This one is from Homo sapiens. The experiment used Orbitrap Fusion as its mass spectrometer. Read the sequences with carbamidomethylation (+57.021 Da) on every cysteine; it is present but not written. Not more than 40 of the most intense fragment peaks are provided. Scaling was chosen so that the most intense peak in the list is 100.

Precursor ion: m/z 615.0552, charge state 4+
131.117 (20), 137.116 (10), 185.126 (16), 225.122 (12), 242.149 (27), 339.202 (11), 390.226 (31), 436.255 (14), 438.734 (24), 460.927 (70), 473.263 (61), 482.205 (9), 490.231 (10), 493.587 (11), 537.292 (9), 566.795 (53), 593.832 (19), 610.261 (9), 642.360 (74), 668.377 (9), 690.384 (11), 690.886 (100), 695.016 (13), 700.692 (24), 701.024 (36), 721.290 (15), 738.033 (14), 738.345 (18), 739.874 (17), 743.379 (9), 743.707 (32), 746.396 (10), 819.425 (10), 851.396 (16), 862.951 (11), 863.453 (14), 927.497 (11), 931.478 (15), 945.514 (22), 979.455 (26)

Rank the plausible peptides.
LQQQHSEQPPLQPS[Phospho]PVMTR[Label:13C(6)15N(4)]R[Label:13C(6)15N(4)] (prob. 0.99)

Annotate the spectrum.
[(185.126, "y1"), (390.226, "y6^2"), (739.874, "y12^2"), (493.587, "y12^3"), (242.149, "b2"), (851.396, "b7"), (979.455, "b8"), (490.231, "b8^2"), (945.514, "y8-H3PO4"), (473.263, "y8-H3PO4^2"), (537.292, "y9-H3PO4^2"), (593.832, "y10-H3PO4^2"), (642.360, "y11-H3PO4^2"), (690.886, "y12-H3PO4^2"), (862.951, "y15-H3PO4^2"), (931.478, "y16-H3PO4^2"), (225.122, "b2-NH3"), (339.202, "int PLQ"), (436.255, "int QPPL"), (482.205, "int QHSE"), (863.453, "y15-H3PO4^2 iso1")]

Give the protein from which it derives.
Torsin-1A-interacting protein 1 (TOR1AIP1, Q5JTV8), residues 130 to 149.

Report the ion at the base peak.
m/z 690.886 is assigned as y12-H3PO4^2, that is, the last 12 residues (PPLQPSPVMTRR), charge 2+ after loss of phosphoric acid.

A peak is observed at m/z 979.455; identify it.
It is b8 at m/z 979.455: the first 8 residues (LQQQHSEQ), charge 1+.

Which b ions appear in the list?
b2, b7 and b8.